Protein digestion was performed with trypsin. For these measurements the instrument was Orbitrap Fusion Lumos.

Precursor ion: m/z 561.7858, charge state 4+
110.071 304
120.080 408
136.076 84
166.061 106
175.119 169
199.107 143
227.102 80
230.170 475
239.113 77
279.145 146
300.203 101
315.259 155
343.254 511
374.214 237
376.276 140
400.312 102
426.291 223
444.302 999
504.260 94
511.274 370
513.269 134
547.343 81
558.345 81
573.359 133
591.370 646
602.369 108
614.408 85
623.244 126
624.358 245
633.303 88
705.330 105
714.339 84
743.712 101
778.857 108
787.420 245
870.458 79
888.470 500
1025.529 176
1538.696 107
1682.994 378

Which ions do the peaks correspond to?
175.119 → y1+
374.214 → y3+
511.274 → y4+
624.358 → y5+
787.420 → y6+
888.470 → y7+
1025.529 → y8+
513.269 → y8++
714.339 → y12++
778.857 → y13++
343.254 → b1+
444.302 → b2+
591.370 → b3+
870.458 → y7-H2O+
504.260 → y8-H2O++
633.303 → y10-H2O++
705.330 → y12-H2O++
1538.696 → y13-H2O+
426.291 → b2-H2O+
573.359 → b3-H2O+
315.259 → a1+
199.107 → int. PE-CO
227.102 → int. PE
239.113 → int. HT
110.071 → imm. H
120.080 → imm. F
136.076 → imm. Y
230.170 → intact tag

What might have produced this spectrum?
  [+229.1629]-ITFPEGSEEHTYLHAQR [99%]

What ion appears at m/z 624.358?
The ion observed at m/z 624.358 is y5+. It represents the last 5 residues (LHAQR), charge 1+.

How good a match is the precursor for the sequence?
By calculation the m/z is 561.7866, which means an error of -1.5 ppm.